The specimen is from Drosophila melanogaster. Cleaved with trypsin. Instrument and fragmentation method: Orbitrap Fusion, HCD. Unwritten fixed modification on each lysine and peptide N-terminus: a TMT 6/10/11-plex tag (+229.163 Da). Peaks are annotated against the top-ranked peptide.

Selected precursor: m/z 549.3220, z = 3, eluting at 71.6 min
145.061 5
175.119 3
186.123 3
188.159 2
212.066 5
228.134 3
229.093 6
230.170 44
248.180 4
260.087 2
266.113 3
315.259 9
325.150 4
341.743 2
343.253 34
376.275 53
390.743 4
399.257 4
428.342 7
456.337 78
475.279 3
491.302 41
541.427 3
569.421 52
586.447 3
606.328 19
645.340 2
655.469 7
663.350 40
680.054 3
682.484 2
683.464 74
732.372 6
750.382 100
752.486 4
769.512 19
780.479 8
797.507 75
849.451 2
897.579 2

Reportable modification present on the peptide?
No, none to report.

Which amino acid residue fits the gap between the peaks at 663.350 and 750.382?
The gap equals 87.032 and corresponds to serine (S), which has a residue mass of 87.032.

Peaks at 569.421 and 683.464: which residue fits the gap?
The gap comes to 114.043. The residue that fits is asparagine (N), residue mass 114.043.

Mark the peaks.
376.275 y1, 491.302 y2, 606.328 y3, 663.350 y4, 750.382 y5, 849.451 y6, 343.253 b1, 456.337 b2, 569.421 b3, 683.464 b4, 797.507 b5, 645.340 y4-H2O, 732.372 y5-H2O, 780.479 b5-NH3, 315.259 a1, 428.342 a2, 541.427 a3, 655.469 a4, 769.512 a5, 145.061 internal-SG, 228.134 internal-LN, 229.093 internal-NN, 260.087 internal-SGD, 230.170 tag ion

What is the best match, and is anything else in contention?
LILNNVSGDDK
Reliability: firm

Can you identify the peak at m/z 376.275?
The annotation at m/z 376.275 is y1, which stands for the last residue (K), charge 1+.

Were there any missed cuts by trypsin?
No, none.

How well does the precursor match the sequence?
The deviation from the calculated m/z of 549.3224 is -0.6 ppm.

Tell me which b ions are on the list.
b1, b2, b3, b4 and b5.